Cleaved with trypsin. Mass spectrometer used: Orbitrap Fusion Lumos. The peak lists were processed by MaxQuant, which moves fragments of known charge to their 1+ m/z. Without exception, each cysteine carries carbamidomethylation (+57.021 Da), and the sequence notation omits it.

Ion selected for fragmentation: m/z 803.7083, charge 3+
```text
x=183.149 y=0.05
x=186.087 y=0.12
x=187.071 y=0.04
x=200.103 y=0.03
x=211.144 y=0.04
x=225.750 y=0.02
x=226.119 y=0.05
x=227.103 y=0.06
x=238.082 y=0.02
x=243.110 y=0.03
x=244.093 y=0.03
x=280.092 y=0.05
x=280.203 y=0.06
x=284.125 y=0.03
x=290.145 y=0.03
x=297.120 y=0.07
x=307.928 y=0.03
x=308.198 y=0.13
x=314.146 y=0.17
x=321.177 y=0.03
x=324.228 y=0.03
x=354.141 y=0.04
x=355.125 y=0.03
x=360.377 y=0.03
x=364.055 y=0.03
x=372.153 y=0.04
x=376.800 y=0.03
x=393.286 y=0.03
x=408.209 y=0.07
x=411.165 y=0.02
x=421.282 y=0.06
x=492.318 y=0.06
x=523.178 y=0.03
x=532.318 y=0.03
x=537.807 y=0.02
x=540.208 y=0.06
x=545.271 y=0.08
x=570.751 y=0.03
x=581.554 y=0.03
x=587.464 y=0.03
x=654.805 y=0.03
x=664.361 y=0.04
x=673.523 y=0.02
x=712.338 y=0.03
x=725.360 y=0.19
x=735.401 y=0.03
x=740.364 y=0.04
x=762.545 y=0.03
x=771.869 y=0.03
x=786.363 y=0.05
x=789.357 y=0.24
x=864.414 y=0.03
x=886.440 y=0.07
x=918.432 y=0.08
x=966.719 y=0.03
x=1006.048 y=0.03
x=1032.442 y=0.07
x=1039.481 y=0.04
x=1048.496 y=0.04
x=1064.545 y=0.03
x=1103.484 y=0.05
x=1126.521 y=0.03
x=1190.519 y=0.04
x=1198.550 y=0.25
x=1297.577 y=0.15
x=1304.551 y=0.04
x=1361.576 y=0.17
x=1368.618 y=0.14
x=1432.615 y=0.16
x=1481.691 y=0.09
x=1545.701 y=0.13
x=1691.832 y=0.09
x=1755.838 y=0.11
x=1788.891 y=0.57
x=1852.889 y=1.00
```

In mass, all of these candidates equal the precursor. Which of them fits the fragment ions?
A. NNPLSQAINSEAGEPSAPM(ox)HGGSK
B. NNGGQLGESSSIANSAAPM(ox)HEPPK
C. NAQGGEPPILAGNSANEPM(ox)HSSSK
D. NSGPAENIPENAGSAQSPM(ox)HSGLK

Answer: C
Per candidate, the matched b and y ions number 1 for A, 0 for B, 17 for C and 0 for D.

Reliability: very strong
Ions assigned:
m/z 183.149: internal PI-28
m/z 186.087: b2
m/z 187.071: internal GE
m/z 200.103: internal AQ
m/z 211.144: internal PI
m/z 227.103: internal EP
m/z 243.110: internal QGG
m/z 244.093: internal NE
m/z 284.125: internal GEP
m/z 297.120: b3-17
m/z 308.198: internal PPI
m/z 314.146: b3
m/z 321.177: y3
m/z 324.228: internal PIL
m/z 354.141: b4-17
m/z 372.153: internal QGGE
m/z 408.209: y4
m/z 411.165: b5-17
m/z 421.282: internal PPIL
m/z 492.318: internal PPILA
m/z 540.208: b6-17
m/z 545.271: y5
m/z 725.360: y7-64
m/z 789.357: y7
m/z 864.414: b9
m/z 918.432: y18-17(2+)
m/z 1032.442: y9
m/z 1039.481: y21-18(2+)
m/z 1048.496: y21(2+)
m/z 1103.484: y10
m/z 1126.521: y11-64
m/z 1190.519: y11
m/z 1297.577: y13-64
m/z 1304.551: y12
m/z 1361.576: y13
m/z 1368.618: y14-64
m/z 1432.615: y14
m/z 1481.691: y15-64
m/z 1545.701: y15
m/z 1691.832: y17-64
m/z 1755.838: y17
m/z 1788.891: y18-64
m/z 1852.889: y18